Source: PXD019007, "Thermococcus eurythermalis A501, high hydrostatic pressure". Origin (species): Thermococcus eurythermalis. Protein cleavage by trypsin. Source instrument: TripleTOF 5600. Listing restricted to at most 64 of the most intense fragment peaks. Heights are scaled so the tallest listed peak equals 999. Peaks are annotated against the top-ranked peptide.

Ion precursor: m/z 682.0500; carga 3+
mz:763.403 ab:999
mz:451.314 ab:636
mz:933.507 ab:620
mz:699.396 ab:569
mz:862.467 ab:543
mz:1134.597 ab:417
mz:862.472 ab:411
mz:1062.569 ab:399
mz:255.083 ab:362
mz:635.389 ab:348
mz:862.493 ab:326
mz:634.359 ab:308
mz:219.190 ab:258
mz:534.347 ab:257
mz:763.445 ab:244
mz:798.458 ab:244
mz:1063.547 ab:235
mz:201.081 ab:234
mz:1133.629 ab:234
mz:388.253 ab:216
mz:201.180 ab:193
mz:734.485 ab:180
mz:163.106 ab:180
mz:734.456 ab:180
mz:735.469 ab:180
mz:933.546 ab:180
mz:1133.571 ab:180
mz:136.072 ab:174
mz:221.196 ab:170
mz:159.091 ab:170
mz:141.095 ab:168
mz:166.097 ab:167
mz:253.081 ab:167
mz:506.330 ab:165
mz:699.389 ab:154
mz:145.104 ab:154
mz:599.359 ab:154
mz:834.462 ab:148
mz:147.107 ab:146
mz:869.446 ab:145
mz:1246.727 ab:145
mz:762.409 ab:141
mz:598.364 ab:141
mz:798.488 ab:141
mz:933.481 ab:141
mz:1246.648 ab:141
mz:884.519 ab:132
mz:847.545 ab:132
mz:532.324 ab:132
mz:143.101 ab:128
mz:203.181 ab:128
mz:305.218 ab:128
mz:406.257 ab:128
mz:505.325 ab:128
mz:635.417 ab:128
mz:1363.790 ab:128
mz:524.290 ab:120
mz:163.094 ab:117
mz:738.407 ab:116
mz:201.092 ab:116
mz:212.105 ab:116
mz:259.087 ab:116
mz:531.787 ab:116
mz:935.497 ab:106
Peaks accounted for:
451.314,y1 +K(+304.21)
699.396,y3 +TM(+15.99)
798.458,y4 +V
406.257,b1 +(+304.21)-T
505.325,b2 +V
634.359,b3 +E
763.403,b4 +E
862.472,b5 +V
933.507,b6 +A
1062.569,b7 +E
1133.571,b8 +A
1246.648,b9 +I
534.347,y2-CH4SO
847.545,y5-CH4SO
Likeliest peptide: (+304.21)-TVEEVAEAIVTM(+15.99)K(+304.21), firm, 99%
Monoisotopic mass: 2043.1383 Da; Share of listed intensity explained: 36%; Bond coverage: 11 of 12; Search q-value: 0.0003; Organism: Thermococcus eurythermalis; Order not fixed by the main ion series: T11-M12